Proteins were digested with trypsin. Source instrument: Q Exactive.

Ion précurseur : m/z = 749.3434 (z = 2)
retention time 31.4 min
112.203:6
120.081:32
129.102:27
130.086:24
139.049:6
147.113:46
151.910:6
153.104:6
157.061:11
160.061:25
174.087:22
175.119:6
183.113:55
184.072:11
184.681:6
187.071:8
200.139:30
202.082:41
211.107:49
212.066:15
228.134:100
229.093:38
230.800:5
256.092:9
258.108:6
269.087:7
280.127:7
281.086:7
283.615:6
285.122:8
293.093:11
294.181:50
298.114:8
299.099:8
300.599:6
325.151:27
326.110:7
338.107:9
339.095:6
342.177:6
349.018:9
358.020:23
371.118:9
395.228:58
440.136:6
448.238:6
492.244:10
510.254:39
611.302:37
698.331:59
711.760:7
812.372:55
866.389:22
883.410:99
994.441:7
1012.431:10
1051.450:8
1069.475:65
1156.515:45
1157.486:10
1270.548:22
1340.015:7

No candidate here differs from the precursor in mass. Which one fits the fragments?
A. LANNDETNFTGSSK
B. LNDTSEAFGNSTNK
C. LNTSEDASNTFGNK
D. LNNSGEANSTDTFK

Result: D, LNNSGEANSTDTFK.

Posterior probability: 0.99
Peak labels:
- imm F, 120.081
- y1-H2O, 129.102
- y1-NH3, 130.086
- y1, 147.113
- int NS-CO, 174.087
- int NS-H2O, 184.072
- int GE, 187.071
- a2, 200.139
- int NS, 202.082
- b2-NH3, 211.107
- b2, 228.134
- int NN, 229.093
- int GEA, 258.108
- y2, 294.181
- b3-NH3, 325.151
- b3, 342.177
- y3, 395.228
- y4-H2O, 492.244
- y4, 510.254
- y5, 611.302
- y6, 698.331
- y7, 812.372
- y8-NH3, 866.389
- y8, 883.410
- y9-H2O, 994.441
- y10, 1069.475
- y11, 1156.515
- y12, 1270.548